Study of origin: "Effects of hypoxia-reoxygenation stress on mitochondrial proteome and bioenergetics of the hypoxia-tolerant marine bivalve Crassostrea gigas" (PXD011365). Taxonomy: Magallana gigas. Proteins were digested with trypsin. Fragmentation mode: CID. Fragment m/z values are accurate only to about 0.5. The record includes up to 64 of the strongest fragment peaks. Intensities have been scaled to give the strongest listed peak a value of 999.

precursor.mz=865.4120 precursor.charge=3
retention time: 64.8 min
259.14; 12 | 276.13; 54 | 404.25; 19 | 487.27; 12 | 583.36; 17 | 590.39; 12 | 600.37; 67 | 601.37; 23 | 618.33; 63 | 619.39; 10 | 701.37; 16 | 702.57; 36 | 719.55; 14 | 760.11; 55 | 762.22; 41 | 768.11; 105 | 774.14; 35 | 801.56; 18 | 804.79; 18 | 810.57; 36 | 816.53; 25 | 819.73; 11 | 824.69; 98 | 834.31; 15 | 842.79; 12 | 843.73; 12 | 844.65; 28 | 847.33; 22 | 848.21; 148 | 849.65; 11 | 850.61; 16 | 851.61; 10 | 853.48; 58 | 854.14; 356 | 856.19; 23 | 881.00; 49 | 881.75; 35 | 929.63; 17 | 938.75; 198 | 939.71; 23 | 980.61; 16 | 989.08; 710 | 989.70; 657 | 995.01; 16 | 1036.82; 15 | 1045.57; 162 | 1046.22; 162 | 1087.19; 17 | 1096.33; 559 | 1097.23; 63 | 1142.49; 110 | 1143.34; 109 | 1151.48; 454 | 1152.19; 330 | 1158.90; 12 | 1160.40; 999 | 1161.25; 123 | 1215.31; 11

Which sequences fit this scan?
FQQTITDLEDQLEEEEQSRQK (99%)

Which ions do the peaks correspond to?
y11++ 702.57, y12++ 760.11, y13++ 824.69, y14++ 881.00, y15++ 938.75, y16++ 989.08, y17++ 1045.57, y18++ 1096.33, b2 276.13, b5 618.33, b5-H2O 600.37, y19-H2O+++ or y19-NH3+++ 768.11, y19++ or b19++ 1160.40, b5 13C 619.39

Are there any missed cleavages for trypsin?
No cut occurred after R19, so the count is 1.

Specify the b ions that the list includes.
b2 and b5.